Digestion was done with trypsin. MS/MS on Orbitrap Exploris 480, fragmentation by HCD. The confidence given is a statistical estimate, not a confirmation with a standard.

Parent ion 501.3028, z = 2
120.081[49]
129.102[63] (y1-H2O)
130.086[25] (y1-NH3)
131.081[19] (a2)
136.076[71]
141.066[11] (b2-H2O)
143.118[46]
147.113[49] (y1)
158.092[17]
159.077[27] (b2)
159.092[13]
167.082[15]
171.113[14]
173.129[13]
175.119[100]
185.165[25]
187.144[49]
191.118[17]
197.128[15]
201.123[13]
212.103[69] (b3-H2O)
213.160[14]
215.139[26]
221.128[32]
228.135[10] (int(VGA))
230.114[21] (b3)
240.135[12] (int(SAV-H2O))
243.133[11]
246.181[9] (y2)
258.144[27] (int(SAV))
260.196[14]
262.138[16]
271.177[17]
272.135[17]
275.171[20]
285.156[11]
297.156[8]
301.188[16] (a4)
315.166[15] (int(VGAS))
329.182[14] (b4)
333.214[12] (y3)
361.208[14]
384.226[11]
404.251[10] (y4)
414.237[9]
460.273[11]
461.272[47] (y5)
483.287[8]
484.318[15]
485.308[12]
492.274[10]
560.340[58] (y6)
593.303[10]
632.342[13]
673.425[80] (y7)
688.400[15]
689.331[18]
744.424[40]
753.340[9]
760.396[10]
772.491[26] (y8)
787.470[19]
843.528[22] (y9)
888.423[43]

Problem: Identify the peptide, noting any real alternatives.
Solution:
1. ASAVLVGASVK (very high, 99%)

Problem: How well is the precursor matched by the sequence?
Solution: A theoretical m/z of 501.3031 puts the error at -0.6 ppm.